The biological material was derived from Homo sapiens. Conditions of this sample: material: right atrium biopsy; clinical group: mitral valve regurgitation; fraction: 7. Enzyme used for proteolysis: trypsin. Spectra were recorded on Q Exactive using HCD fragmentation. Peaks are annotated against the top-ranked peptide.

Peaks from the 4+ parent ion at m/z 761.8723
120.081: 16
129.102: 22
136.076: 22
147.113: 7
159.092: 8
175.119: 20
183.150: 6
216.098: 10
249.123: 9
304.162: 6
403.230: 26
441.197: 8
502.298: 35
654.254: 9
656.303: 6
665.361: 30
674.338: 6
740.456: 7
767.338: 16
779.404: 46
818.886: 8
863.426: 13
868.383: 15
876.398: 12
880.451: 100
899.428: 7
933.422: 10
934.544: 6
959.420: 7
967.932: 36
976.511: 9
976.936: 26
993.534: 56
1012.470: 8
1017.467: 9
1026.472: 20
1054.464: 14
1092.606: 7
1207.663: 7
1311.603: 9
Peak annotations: 175.119 -> y1 | 304.162 -> y2 | 403.230 -> y3 | 502.298 -> y4 | 665.361 -> y5 | 779.404 -> y6 | 880.451 -> y7 | 993.534 -> y8 | 1092.606 -> y9 | 654.254 -> b5 | 767.338 -> b6 | 868.383 -> b7 | 1054.464 -> b8 | 1311.603 -> b10 | 656.303 -> b10++ | 818.886 -> b13++ | 876.398 -> b14++ | 933.422 -> b16++ | 976.936 -> b17++ | 1026.472 -> b18++ | 863.426 -> y7-NH3 | 976.511 -> y8-NH3 | 967.932 -> b17-H2O++ | 1017.467 -> b18-H2O++ | 216.098 -> internal TN | 441.197 -> internal PLDD | 136.076 -> imm. Y | 159.092 -> imm. W
Leading candidate: KDSC(cam)YLTWKEPLDDGGSVITNYVVER (0.99)
Mods: carbamidomethylation on C4
Molecular formula: C134H206N34O45S
Mass error: +0.1 ppm
Share of listed intensity explained: 84%
Bond coverage: 17 of 25
Protein's organism: Homo sapiens
Stretches of unproven order: K1-Y5, K9-E10, P11-D13